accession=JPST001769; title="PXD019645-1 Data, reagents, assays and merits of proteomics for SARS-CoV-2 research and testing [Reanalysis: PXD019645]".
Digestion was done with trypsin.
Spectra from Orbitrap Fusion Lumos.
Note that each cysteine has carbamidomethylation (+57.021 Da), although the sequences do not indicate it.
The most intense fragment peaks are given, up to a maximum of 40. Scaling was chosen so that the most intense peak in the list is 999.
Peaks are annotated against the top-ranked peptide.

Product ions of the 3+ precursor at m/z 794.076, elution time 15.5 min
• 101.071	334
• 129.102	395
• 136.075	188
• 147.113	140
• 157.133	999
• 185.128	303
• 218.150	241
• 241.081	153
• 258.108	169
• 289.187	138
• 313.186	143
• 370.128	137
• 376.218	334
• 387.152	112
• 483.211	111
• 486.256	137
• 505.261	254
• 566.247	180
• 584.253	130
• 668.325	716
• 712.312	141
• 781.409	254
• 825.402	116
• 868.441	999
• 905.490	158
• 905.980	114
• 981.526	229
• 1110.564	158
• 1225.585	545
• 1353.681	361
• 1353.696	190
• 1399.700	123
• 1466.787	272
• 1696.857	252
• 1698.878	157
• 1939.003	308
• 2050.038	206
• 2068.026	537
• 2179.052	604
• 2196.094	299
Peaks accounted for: 147.113 -> y(1); 218.150 -> y(2); 289.187 -> y(3); 376.218 -> y(4); 505.261 -> y(5); 668.325 -> y(6); 781.409 -> y(7); 868.441 -> y(8); 981.526 -> y(9); 1110.564 -> y(10); 1225.585 -> y(11); 1353.696 -> y(12); 1466.787 -> y(13); 1696.857 -> y(15); 905.490 -> y(16)^2; 1939.003 -> y(17); 2068.026 -> y(18); 2196.094 -> y(19); 185.128 -> b(2); 313.186 -> b(3); 1399.700 -> b(12); 129.102 -> y(1)-H2O; 2050.038 -> y(18)-H2O; 2179.052 -> y(19)-NH3; 157.133 -> a(2); 258.108 -> internal QE; 387.152 -> internal QEE; 486.256 -> internal ELKD; 101.071 -> imm(Q); 136.075 -> imm(Y)
Sequence: ALQEELTELKDEISLYESAAK, 99%
PTMs: none
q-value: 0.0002
Measured neutral mass: 2379.206 Da
Residues whose order the peaks leave open: A1-L2, T7-E8